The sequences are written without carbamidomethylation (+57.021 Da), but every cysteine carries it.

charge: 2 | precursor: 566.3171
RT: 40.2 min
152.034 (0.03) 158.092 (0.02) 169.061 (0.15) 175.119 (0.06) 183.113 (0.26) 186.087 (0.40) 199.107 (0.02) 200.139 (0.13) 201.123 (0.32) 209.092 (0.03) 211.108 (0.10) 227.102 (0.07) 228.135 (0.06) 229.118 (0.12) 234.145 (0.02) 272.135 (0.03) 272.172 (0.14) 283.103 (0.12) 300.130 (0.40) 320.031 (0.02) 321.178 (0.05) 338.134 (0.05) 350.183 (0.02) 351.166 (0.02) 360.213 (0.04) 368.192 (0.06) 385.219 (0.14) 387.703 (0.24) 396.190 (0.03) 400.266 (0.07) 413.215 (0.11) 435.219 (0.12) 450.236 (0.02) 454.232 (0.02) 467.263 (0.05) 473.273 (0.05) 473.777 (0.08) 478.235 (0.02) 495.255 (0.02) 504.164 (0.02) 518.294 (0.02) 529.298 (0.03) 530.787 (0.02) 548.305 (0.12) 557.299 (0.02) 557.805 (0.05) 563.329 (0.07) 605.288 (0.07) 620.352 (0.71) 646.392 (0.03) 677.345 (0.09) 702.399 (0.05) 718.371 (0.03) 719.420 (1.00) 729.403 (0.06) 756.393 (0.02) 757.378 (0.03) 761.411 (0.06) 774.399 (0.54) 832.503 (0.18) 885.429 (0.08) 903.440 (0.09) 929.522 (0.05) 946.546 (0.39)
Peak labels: y(1) (175.12), y(2) (272.17), y(3) (400.27), y(4) (563.33), y(5) (620.35), y(6) (719.42), y(6)^2+ (360.21), y(7) (832.50), y(8) (946.55), y(8)^2+ (473.78), b(2) (186.09), b(3) (300.13), b(4) (413.22), y(6)-17 (702.40), y(8)-17 (929.52), b(2)-17 (169.06), b(3)-17 (283.10), b(4)-17 (396.19), b(5)-17 (495.26), a(2) (158.09), a(3) (272.14), a(4) (385.22), prec-17^2+ (557.81), int(NI-28) (200.14), int(NI) (228.14)
Interpretation: GQNIVGYKPR, probability 99%
Chemical formula: C50H82N16O14 | Error: +0.0 ppm | Share of listed intensity explained: 60% | Backbone bonds with an ion: 8 of 9 | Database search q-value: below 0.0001 | Protein match: Pyruvate carboxylase c-terminal domain (pycA, O67484) | Protein's organism: Aquifex aeolicus | Neutral mass: 1130.620 Da | Order not shown by the fragments: G1-Q2

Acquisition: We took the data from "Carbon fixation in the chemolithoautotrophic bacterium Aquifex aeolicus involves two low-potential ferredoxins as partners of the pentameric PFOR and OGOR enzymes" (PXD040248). Species: Aquifex aeolicus. Proteins were subjected to digestion with trypsin. Instrument and fragmentation method: Q Exactive, HCD.